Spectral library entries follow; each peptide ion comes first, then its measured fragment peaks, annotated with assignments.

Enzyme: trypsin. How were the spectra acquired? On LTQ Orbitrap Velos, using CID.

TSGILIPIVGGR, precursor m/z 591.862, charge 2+
175.1171 | 0.01 y1
183.1491 | 0.03 int IP-CO
211.1442 | 0.03 int IP
228.0974 | 0.06 b3-H2O
232.1406 | 0.02 y2
246.1077 | 0.05 b3
269.1586 | 0.01
289.1614 | 0.10 y3
310.2113 | 0.03 int PIV
313.1876 | 0.03
331.1971 | 0.32 a4
341.1814 | 0.06 b4-H2O
353.2176 | 0.02
359.1919 | 0.39 b4
371.2005 | 0.04 y4-NH3
371.2343 | 0.02
388.2293 | 0.06 y4
397.2801 | 0.04 int GILI
427.2512 | 0.02
436.2540 | 0.03
441.2787 | 0.01
444.2808 | 0.04 a5
454.2662 | 0.24 b5-H2O
456.2803 | 0.02
458.7480 | 0.01
468.2516 | 0.01
469.3221 | 0.01
472.2760 | 0.56 b5
484.3212 | 0.02
488.3266 | 0.01
497.8228 | 0.09 y10 2+
501.3141 | 0.02 y5
514.3044 | 0.03
514.7979 | 0.01
522.9411 | 0.01
523.3262 | 0.02
538.3378 | 0.02
540.3372 | 0.02
549.3394 | 0.21
557.3652 | 0.18
560.8455 | 0.11
567.3495 | 1.00 b6-H2O
573.2837 | 0.01
573.8589 | 0.01
578.6352 | 0.06
578.9669 | 0.06
579.2973 | 0.03
580.2925 | 0.02
580.3646 | 0.02
580.8028 | 0.01
581.3440 | 0.04 y6-NH3
598.3665 | 0.28 y6
599.3689 | 0.34
615.6476 | 0.03
615.9821 | 0.03
616.3074 | 0.02
635.3192 | 0.02
648.6951 | 0.01
662.3120 | 0.01
664.9752 | 0.01
668.3377 | 0.02
676.3289 | 0.02
682.3311 | 0.01
682.8535 | 0.02
686.7062 | 0.02
687.0472 | 0.02
687.7209 | 0.01
693.6013 | 0.03
693.8478 | 0.02
704.0035 | 0.01
707.3499 | 0.01
711.4500 | 0.67 y7
711.6729 | 0.02
723.3483 | 0.02
724.0375 | 0.01
726.6533 | 0.01
728.4716 | 0.02
732.8816 | 0.01
756.3555 | 0.01
757.4984 | 0.02
765.9042 | 0.01
771.4013 | 0.07
773.9431 | 0.01
774.4406 | 0.02
777.9277 | 0.02
778.4336 | 0.03
788.8855 | 0.01
789.4141 | 0.07
795.5004 | 0.02 b8
797.4482 | 0.01
824.5336 | 0.93 y8
835.4269 | 0.01
894.5653 | 0.08 b9
912.5792 | 0.01
916.5057 | 0.01
923.4598 | 0.02
937.6273 | 0.02
938.6188 | 0.02
957.5763 | 0.02
994.6403 | 0.07 y10
P(correct): 99%

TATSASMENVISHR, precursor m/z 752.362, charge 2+
312.1769 | 0.13 y2
343.1596 | 0.04 b4-H2O
381.1974 | 0.05 y3-H2O
396.1882 | 0.10
399.2097 | 0.97 y3
414.1965 | 0.13 b5-H2O
432.2075 | 0.05 b5
440.2165 | 0.04
458.2212 | 0.04
483.2180 | 0.09
501.2290 | 0.05 b6-H2O
512.2946 | 0.64 y4
519.2357 | 0.03 b6
522.3026 | 0.06
536.3435 | 0.07
536.7628 | 0.06 y9 2+
553.3681 | 0.08
572.2819 | 0.11 y10 2+
603.2794 | 0.04
606.7943 | 0.05 y11-H2O 2+
608.8262 | 0.04
611.3625 | 0.14 y5
614.2565 | 0.08
615.7982 | 0.35 y11 2+
618.3407 | 0.45
620.2988 | 0.10
632.2668 | 0.07 b7-H2O
646.2756 | 0.07
648.3088 | 0.04
649.3001 | 0.03
657.3131 | 0.24 y12-H2O 2+
664.3528 | 0.03
666.3212 | 1.00 y12 2+
677.0325 | 0.18
677.3680 | 0.25
677.6857 | 0.05
685.8432 | 0.09
694.8602 | 0.08
701.8409 | 0.08 y13 2+
702.3387 | 0.09 y13 2+ isotope
712.4232 | 0.05
712.8591 | 0.07
713.3493 | 0.05
713.8608 | 0.14
716.3597 | 0.06
718.8780 | 0.07
720.3438 | 0.04
721.3492 | 0.11
721.8409 | 0.09
725.4056 | 0.51 y6
725.8433 | 0.07
727.8830 | 0.21
729.3646 | 0.07
730.3522 | 0.21
732.3452 | 0.07
732.4396 | 0.05
732.8634 | 0.07
733.4026 | 0.09
733.8859 | 0.06
734.3544 | 0.43
736.0599 | 0.06
736.3209 | 0.21
736.4379 | 0.04
740.9020 | 0.12
741.3649 | 0.16
741.8517 | 0.10
742.4028 | 0.04
763.4136 | 0.15
771.8470 | 0.04
786.4363 | 0.06
819.9564 | 0.25
854.4453 | 0.49 y7
893.3674 | 0.05 b9
901.4880 | 0.51
922.9652 | 0.05
957.4034 | 0.04
958.0322 | 0.08
974.4249 | 0.13 b10-H2O
982.4006 | 0.04
985.4884 | 0.33 y8
987.0521 | 0.05
987.4833 | 0.06
992.4343 | 0.22 b10
1015.0504 | 0.73
1016.0289 | 0.07
1054.5110 | 0.06 y9-H2O
1055.5038 | 0.07
1069.4976 | 0.06
1070.4769 | 0.05
1072.5201 | 0.73 y9
1087.5050 | 0.16 b11-H2O
1105.5170 | 0.16 b11
1126.5210 | 0.03 y10-NH3
1143.5590 | 0.18 y10
1174.5372 | 0.04 b12-H2O
1230.5928 | 0.12 y11
1311.5957 | 0.05 b13-H2O
1329.6183 | 0.10 b13
1330.5919 | 0.06
1331.6162 | 0.06
P(correct): 99%